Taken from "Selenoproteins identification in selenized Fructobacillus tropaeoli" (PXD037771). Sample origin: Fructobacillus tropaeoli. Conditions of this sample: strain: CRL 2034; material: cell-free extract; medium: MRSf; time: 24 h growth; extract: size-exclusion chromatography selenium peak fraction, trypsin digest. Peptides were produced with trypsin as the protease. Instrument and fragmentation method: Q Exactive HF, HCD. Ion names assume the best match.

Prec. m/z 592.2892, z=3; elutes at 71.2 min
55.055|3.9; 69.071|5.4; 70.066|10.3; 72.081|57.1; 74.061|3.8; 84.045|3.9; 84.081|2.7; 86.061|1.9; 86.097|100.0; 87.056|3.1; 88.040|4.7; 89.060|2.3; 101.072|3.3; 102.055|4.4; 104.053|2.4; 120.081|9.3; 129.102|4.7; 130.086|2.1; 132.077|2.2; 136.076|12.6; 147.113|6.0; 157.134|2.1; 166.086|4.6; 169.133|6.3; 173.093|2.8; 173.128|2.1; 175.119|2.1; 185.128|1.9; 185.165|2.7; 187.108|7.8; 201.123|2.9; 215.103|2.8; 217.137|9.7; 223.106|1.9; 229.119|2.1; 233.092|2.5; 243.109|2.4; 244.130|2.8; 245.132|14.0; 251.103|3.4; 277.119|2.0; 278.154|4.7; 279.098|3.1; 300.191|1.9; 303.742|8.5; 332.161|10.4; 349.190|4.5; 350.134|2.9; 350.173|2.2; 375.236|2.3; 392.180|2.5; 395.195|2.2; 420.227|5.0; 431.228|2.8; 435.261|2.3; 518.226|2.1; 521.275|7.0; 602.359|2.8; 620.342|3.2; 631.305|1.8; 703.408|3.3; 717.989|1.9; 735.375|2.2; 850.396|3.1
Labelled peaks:
72.081  imm V
74.061  y1(2+)
84.081  imm K-NH3
86.097  imm L/I
88.040  imm D
104.053  imm M
129.102  y1-H2O
130.086  y1-NH3
136.076  imm Y
147.113  y1
157.134  int. AI-CO
173.093  int. TA
173.128  int. VT-CO
185.128  int. AI
187.108  int. SV
201.123  int. VT
215.103  int. DV
223.106  a2
229.119  int. ID
233.092  b2-H2O
244.130  int. TAA
251.103  b2
278.154  y2
279.098  int. YD
300.191  int. SVI
332.161  b3-H2O
349.190  y3
350.134  int. YDA
350.173  b3
392.180  int. IYD
420.227  y4
521.275  y5
620.342  y6
735.375  y7
850.396  y8
First choice: YSVIYDAIDDVTAAMK (0.99)
Modified residues: none; Elemental formula: C79H123N17O27S; Mass error: -2.1 ppm; Intensity explained: 70%; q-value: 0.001; Protein's organism: Fructobacillus tropaeoli; Neutral mass: 1773.846 Da; Termini: one end was not made by the enzyme